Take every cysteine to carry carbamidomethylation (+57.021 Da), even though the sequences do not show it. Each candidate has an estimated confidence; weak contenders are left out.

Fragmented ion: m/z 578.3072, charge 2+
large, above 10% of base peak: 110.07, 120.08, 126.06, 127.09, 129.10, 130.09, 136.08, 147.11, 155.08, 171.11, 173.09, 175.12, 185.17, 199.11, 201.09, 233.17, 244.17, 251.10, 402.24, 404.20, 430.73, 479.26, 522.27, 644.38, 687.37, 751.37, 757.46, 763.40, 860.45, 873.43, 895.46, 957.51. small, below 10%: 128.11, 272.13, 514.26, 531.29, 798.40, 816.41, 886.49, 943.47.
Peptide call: TPPPPSSTFPK
P(correct): 99%
Formula: C54H82N12O16; Theoretical neutral mass: 1154.5972 Da; Share of listed intensity explained: 47%; Cleavages seen: 5 of 10; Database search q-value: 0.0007; Protein match: Pleckstrin homology-like domain family B member 2 (PHLDB2, Q86SQ0)
Ion assignments: 171.11 (a(2)) | 129.10 (y(1)-H2O) | 957.51 (y(9)) | 860.45 (y(8)) | 120.08 (immonium F) | 147.11 (y(1)) | 199.11 (b(2)) | 430.73 (y(8)++) | 244.17 (y(2)) | 763.40 (y(7)) | 479.26 (y(9)++) | 130.09 (y(1)-NH3) | 272.13 (internal PSS)

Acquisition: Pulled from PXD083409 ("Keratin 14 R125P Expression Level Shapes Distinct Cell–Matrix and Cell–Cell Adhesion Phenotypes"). The biological material was derived from Homo sapiens. Peptides were produced with trypsin as the protease. MS used: Q Exactive HF.